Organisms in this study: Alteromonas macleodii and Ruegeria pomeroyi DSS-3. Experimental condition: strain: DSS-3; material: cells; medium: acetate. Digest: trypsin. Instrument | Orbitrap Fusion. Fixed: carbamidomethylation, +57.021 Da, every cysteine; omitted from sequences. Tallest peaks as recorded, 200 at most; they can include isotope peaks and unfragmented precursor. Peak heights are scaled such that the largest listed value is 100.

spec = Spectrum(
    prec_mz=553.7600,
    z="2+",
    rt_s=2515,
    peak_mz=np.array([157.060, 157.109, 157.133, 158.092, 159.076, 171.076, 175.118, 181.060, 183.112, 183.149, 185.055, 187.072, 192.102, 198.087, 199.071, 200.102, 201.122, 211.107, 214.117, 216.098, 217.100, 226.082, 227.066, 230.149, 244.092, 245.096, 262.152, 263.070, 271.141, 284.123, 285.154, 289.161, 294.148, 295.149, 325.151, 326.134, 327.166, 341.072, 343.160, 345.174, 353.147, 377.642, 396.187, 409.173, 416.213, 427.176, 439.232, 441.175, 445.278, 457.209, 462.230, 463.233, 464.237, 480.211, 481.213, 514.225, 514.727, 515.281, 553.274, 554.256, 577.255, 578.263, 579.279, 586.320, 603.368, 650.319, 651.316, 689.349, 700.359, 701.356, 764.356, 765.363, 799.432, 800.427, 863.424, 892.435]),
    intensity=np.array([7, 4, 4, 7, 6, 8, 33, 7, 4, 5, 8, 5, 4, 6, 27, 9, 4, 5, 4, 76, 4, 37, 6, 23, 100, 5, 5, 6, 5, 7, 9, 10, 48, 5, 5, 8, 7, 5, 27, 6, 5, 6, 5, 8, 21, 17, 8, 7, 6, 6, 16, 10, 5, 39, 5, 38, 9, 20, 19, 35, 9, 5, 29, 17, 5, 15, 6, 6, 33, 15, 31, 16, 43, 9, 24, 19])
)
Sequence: NEVNAVADM(ox)K (confident)
Theoretical neutral mass: 1105.5074 Da | Mass error: -1.7 ppm | Matched intensity: 62% | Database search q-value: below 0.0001 | Protein match: Bacterial extracellular solute-binding protein, family 7 (SPO3665, Q5LM98) | Observed mass: 1105.505 Da
Identified fragments: y2 294.15, y3 409.17, y4 480.21, y5 579.28, y6 650.32, y7 764.36, y8 863.42, b2 244.09, b3 343.16, b4 457.21, y2-CH4SO 230.15, y3-CH4SO 345.17, y4-CH4SO 416.21, y5-CH4SO 515.28, y6-CH4SO 586.32, y7-CH4SO 700.36, y8-CH4SO 799.43, b2-H2O 226.08, b2-NH3 227.07, b3-H2O 325.15, b3-NH3 326.13, a2 216.10, int AD-CO 159.08, int AD 187.07, int VN 214.12, int DM(ox) 263.07, int VNA 285.15, a2+i 217.10, b2+i 245.10, y2+i 295.15, y4+i 481.21, y7-CH4SO+i 701.36, y7+i 765.36